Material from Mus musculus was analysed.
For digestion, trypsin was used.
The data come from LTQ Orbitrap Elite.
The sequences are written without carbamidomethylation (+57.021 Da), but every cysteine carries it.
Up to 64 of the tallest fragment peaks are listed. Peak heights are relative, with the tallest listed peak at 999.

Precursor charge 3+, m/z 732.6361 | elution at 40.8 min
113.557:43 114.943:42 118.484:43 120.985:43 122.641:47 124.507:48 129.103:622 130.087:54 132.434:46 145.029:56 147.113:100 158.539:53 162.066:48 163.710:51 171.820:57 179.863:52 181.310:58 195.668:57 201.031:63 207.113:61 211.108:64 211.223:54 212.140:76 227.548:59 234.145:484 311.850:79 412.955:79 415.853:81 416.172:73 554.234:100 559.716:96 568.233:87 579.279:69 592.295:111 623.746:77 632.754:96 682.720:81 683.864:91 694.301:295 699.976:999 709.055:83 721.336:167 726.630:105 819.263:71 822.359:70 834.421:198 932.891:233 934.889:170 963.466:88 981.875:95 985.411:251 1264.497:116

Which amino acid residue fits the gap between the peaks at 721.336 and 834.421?
The separation is 113.085, consistent with leucine or isoleucine (L/I) at residue mass 113.084.

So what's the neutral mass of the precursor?
The m/z less the proton mass (1.00728), all multiplied by 3, is 2194.886 Da.

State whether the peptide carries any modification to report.
Yes (phosphorylation on S9).

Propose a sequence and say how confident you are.
KTSFDENDS(+79.97)EELEDKDSK, probability 98%

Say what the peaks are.
precursor-H3PO4^3+: 699.98
y1-H2O: 129.10
y2: 234.15
y17-H3PO4^2+: 985.41
b16-H3PO4^2+: 932.89
y7: 834.42
y16-H3PO4^2+: 934.89
y6: 721.34
b11-H3PO4: 1264.50
y5: 592.30
precursor-H2O^3+: 726.63
y1: 147.11
b11-H3PO4^2+: 632.75
b16^2+: 981.88
y8: 963.47
b10-H3PO4^2+: 568.23
b2-H2O: 212.14
b7: 822.36
b5: 579.28
y1-NH3: 130.09

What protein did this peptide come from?
Eukaryotic translation initiation factor 5B (Eif5b, Q05D44), residues 106 to 123.

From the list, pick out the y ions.
y1, y2, y5, y6, y7 and y8.

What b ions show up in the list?
b5, b7 and b16.

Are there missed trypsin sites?
The enzyme failed to cut after K1 and K15, giving a count of 2.